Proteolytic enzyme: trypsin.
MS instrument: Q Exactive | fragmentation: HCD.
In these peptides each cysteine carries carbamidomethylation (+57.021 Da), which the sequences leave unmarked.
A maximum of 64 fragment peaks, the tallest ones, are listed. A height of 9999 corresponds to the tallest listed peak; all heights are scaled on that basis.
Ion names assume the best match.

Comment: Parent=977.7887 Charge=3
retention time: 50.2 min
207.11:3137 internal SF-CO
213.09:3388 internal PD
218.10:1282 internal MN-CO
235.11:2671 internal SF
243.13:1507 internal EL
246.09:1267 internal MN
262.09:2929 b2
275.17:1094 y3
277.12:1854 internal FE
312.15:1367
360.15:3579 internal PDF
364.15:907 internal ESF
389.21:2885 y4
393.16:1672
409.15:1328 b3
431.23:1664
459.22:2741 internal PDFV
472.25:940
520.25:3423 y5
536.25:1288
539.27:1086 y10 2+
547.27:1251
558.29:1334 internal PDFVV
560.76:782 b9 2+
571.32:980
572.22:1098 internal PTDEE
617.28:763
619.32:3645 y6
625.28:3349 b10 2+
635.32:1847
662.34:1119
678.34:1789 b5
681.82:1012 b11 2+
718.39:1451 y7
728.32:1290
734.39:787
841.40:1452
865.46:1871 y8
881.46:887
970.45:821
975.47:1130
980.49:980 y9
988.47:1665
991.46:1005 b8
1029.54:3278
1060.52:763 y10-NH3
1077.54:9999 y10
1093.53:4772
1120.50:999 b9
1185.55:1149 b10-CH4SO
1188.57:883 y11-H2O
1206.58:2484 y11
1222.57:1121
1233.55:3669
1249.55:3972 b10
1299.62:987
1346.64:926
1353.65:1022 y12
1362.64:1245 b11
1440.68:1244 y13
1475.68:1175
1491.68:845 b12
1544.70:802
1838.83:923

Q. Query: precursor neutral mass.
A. Mass (neutral) 2930.344 Da, computed as (m/z − 1.00728) × 3.

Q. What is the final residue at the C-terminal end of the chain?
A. The residue is lysine (K).

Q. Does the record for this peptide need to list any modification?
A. Yes. Mods: oxidation on M2.

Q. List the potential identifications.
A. NM[Oxidation]FIRPTDEELESFEPDFVVMNGAK
Confidence: 99%

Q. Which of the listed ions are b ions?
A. b2, b3, b5, b8, b9, b10, b11 and b12.

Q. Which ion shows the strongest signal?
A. The peak at m/z 1077.54 is assigned to y10, which represents the last 10 residues (PDFVVMNGAK), charge 1+.